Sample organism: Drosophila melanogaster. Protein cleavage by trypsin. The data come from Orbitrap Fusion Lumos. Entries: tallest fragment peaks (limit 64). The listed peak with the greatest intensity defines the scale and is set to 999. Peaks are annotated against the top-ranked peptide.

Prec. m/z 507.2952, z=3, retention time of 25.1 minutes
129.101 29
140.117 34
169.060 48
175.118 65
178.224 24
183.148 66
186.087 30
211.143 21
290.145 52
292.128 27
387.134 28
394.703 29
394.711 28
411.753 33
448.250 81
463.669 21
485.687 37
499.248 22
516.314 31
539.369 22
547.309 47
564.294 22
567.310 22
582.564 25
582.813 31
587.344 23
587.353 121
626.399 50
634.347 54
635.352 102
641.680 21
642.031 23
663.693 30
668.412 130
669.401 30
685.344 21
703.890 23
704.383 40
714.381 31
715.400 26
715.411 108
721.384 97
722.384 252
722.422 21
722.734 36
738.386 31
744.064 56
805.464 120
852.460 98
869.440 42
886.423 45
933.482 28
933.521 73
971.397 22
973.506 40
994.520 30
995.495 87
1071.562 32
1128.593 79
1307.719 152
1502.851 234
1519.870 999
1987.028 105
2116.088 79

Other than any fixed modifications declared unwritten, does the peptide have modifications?
No modification to report.

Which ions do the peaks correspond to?
175.12 y1+, 516.31 y4+, 539.37 b5+, 567.31 b10++, 587.35 y5+, 668.41 b6+, 715.41 y6+, 805.46 b7+, 852.46 y7+, 933.52 b8+, 1519.87 precursor+

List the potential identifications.
RIVGIEHQAELVR
Reliability: firm, 99%

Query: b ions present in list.
b5, b6, b7, b8 and b10.

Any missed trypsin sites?
The number of missed sites is 1: after R1.

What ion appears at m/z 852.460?
The signal at m/z 852.460 is annotated y7+: the last 7 residues (HQAELVR), charge 1+.